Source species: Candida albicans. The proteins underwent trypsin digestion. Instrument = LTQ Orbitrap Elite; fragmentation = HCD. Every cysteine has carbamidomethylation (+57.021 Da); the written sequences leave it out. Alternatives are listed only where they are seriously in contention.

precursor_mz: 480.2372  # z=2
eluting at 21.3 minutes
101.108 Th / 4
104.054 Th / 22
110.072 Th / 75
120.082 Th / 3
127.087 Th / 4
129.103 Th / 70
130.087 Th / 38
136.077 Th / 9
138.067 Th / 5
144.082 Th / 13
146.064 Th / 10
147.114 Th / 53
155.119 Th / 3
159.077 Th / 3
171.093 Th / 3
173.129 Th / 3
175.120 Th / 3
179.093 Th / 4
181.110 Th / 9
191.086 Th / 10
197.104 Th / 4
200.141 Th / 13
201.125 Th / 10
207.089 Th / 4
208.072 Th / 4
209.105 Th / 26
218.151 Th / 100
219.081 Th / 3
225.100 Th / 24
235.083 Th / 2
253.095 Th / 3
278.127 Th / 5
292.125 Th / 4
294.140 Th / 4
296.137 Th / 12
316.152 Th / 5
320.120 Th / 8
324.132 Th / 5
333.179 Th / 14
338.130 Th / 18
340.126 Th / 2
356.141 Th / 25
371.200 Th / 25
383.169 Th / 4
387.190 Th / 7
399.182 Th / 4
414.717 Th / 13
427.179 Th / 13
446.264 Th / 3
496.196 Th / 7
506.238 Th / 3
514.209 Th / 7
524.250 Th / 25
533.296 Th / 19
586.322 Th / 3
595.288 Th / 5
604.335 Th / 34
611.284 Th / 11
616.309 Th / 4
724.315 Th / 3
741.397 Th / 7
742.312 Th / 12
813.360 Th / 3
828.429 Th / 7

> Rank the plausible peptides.
MSHASIDAK (prob. 99%)

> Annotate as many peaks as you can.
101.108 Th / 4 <immonium K>
104.054 Th / 22 <immonium M>
110.072 Th / 75 <immonium H>
120.082 Th / 3 <?>
127.087 Th / 4 <?>
129.103 Th / 70 <y1-H2O>
130.087 Th / 38 <y1-NH3>
136.077 Th / 9 <?>
138.067 Th / 5 <?>
144.082 Th / 13 <?>
146.064 Th / 10 <?>
147.114 Th / 53 <y1>
155.119 Th / 3 <?>
159.077 Th / 3 <AS internal>
171.093 Th / 3 <?>
173.129 Th / 3 <?>
175.120 Th / 3 <?>
179.093 Th / 4 <?>
181.110 Th / 9 <HA-CO internal>
191.086 Th / 10 <a2>
197.104 Th / 4 <SH-CO internal>
200.141 Th / 13 <y2-H2O>
201.125 Th / 10 <y2-NH3>
207.089 Th / 4 <SH-H2O internal>
208.072 Th / 4 <?>
209.105 Th / 26 <HA internal>
218.151 Th / 100 <y2>
219.081 Th / 3 <b2>
225.100 Th / 24 <SH internal>
235.083 Th / 2 <?>
253.095 Th / 3 <?>
278.127 Th / 5 <SHA-H2O internal>
292.125 Th / 4 <?>
294.140 Th / 4 <?>
296.137 Th / 12 <SHA internal>
316.152 Th / 5 <y3-NH3>
320.120 Th / 8 <?>
324.132 Th / 5 <?>
333.179 Th / 14 <y3>
338.130 Th / 18 <b3-H2O>
340.126 Th / 2 <?>
356.141 Th / 25 <b3>
371.200 Th / 25 <y7^2>
383.169 Th / 4 <SHAS internal>
387.190 Th / 7 <ASID internal>
399.182 Th / 4 <a4>
414.717 Th / 13 <y8^2>
427.179 Th / 13 <b4>
446.264 Th / 3 <y4>
496.196 Th / 7 <b5-H2O>
506.238 Th / 3 <?>
514.209 Th / 7 <b5>
524.250 Th / 25 <?>
533.296 Th / 19 <y5>
586.322 Th / 3 <y6-H2O>
595.288 Th / 5 <?>
604.335 Th / 34 <y6>
611.284 Th / 11 <?>
616.309 Th / 4 <?>
724.315 Th / 3 <b7-H2O>
741.397 Th / 7 <y7>
742.312 Th / 12 <?>
813.360 Th / 3 <b8>
828.429 Th / 7 <y8>

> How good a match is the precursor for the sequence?
Against the calculated m/z of 480.2344, the error is +5.9 ppm.

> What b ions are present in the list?
b2, b3, b4, b5 and b8.

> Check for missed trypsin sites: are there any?
None.

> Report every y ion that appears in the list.
y1, y2, y3, y4, y5, y6, y7 and y8.